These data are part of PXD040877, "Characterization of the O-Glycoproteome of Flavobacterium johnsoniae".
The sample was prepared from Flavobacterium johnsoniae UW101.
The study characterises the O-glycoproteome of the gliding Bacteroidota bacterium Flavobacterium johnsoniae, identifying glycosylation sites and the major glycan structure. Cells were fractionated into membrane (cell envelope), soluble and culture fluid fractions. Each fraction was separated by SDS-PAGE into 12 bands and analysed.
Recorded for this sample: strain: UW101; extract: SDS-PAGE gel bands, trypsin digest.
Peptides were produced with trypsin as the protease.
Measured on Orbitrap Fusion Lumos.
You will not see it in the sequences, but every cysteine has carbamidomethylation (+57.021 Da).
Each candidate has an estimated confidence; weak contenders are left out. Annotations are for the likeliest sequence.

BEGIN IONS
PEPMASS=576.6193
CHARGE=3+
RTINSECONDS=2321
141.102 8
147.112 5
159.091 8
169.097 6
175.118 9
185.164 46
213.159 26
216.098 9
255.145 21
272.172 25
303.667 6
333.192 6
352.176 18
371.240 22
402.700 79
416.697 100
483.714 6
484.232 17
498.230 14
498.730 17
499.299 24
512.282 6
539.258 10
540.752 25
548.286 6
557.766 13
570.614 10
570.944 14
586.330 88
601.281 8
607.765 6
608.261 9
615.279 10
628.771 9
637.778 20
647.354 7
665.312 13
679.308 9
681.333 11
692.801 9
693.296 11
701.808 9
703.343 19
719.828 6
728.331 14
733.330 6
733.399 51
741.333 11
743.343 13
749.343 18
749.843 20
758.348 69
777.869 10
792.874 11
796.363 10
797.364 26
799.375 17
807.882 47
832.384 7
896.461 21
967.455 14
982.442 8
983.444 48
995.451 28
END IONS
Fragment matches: y1 = 175.118 | y2 = 272.172 | y3 = 371.240 | y4 = 499.299 | y5 = 586.330 | y6 = 733.399 | y7 = 896.461 | y10++ = 637.778 | y11++ = 701.808 | y12++ = 758.348 | y13++ = 807.882 | b2 = 213.159 | b7 = 832.384 | b8 = 995.451 | y2-NH3 = 255.145 | y10-H2O++ = 628.771 | y11-H2O++ = 692.801 | y11-NH3++ = 693.296 | y12-H2O++ = 749.343 | y13-NH3++ = 799.375 | a2 = 185.164 | a8 = 967.455 | p-H2O+++ = 570.614 | p-NH3+++ = 570.944 | SQ internal = 216.098 | y12-H2O++ M+1 = 749.843
First choice: IVLQPNEYFSQVPR plus a calcium ion in place of two protons (+37.947 Da), site not determined (0.90)
Protein's organism: Flavobacterium johnsoniae; Observed mass: 1726.836 Da